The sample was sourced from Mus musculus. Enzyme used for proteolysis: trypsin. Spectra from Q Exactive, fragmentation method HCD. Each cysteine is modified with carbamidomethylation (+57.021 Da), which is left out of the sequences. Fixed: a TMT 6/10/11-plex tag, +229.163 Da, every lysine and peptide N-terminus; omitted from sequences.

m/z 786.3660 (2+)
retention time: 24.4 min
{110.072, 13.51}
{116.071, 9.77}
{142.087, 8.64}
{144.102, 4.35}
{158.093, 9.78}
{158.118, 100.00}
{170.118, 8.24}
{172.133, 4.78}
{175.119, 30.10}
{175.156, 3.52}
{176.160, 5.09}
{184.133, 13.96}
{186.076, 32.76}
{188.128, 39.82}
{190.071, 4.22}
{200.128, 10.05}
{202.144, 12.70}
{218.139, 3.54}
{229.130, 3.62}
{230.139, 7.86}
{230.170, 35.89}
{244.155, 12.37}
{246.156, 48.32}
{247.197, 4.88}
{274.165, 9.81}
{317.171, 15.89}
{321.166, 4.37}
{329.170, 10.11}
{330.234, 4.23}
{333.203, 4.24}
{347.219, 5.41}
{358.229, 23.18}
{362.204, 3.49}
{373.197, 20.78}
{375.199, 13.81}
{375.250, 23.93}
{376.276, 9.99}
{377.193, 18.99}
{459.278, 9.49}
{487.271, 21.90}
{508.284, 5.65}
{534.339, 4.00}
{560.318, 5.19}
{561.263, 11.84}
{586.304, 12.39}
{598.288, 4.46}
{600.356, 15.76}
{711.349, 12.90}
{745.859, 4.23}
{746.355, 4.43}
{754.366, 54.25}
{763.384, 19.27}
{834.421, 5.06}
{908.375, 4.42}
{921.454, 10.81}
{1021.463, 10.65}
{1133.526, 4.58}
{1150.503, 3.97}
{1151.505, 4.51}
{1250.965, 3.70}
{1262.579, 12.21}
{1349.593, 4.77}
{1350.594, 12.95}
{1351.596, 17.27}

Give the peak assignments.
175.119 y1 +R, 246.156 y2 +A, 375.199 y3 +E, 358.229 b1 +Q, 487.271 b2 +E, 600.356 b3 +L, 763.384 b4 +M[+31.9898], 834.421 b5 +A, 921.454 b6 +S, 158.093 y1-17, 229.130 y2-17, 908.375 y8-64, 1021.463 y9-64, 1150.503 y10-64, 746.355 b4-17, 1262.579 b9-64, 330.234 a1, 459.278 a2, 754.366 precursor-64^2, 230.170 tag ion, 1151.505 y10-64 iso1

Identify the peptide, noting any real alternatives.
QELM[+31.9898]ASM[+15.9949]EEAR - strong

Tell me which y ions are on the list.
y1, y2 and y3.

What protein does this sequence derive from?
Plectin (Plec, Q9QXS1), residues 2691 to 2701.

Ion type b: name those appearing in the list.
b1, b2, b3, b4, b5 and b6.